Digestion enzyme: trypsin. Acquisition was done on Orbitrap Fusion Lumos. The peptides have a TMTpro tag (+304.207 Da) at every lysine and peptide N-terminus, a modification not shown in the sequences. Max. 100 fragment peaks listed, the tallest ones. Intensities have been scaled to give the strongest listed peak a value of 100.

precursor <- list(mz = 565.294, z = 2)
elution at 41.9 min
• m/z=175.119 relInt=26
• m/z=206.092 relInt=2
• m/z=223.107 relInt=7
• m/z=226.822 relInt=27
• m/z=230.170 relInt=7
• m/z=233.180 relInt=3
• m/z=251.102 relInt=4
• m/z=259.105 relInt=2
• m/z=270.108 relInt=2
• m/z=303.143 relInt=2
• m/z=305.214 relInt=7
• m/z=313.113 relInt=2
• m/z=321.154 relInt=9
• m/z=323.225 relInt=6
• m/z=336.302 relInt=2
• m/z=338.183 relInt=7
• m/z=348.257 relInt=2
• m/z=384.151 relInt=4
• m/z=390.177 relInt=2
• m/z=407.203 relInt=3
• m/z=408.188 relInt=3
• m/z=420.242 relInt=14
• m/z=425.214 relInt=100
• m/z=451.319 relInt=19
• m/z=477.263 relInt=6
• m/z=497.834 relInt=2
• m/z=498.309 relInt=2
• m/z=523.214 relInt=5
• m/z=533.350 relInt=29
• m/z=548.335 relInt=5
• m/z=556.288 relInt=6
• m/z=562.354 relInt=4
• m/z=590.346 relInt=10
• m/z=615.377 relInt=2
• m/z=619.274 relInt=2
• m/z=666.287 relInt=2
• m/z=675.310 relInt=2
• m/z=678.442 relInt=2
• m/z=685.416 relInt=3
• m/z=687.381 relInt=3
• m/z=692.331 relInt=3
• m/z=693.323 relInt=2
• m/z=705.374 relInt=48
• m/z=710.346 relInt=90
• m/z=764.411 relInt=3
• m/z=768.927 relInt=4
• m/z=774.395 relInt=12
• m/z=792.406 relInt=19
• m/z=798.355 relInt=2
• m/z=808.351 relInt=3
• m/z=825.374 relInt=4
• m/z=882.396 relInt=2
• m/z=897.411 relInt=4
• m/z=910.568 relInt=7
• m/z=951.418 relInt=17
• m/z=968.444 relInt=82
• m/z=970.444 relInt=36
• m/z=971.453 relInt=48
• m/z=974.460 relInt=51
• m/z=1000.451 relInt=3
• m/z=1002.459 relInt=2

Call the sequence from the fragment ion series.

The precursor sits at m/z 565.294 with charge 2+, so the neutral mass is 1128.573 Da.

The y ions, taken from the C-terminus, build up from water plus a proton (19.018):
y1 175.119: +156.101 = R
y2 338.183: +163.064 = Y
y3 425.214: +87.031 = S
y? 710.346: +285.132 = possibly E + R, or V + W (order not shown)
Beyond the last y ion, up to the whole peptide (MH+): 419.23 = D with the terminal +304.21

b series, read from the N-terminus, beginning at a proton (1.007):
b1 420.242: +419.235 = D with the terminal +304.21
b2 477.263: +57.021 = G
b3 590.346: +113.083 = L/I
b4 705.374: +115.028 = D
b5 792.406: +87.032 = S
Gap from the last b ion to MH+ - H2O: 319.16 = possibly R + Y (order not shown)

Record: peptide DGLDSYR, matched; mass 1128.574 Da, calculated. The ladders do not distinguish L from I.

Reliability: almost certain
Assignments:
* 175.119 = y1
* 223.107 = SY-CO internal
* 251.102 = SY internal
* 305.214 = tag ion
* 321.154 = y2-NH3
* 338.183 = y2
* 407.203 = y3-H2O
* 408.188 = y3-NH3
* 420.242 = b1
* 425.214 = y3
* 477.263 = b2
* 523.214 = y4-NH3
* 556.288 = parent-H2O 2+
* 562.354 = a3
* 590.346 = b3
* 692.331 = y6-H2O
* 693.323 = y6-NH3
* 705.374 = b4
* 710.346 = y6
* 764.411 = a5
* 774.395 = b5-H2O
* 792.406 = b5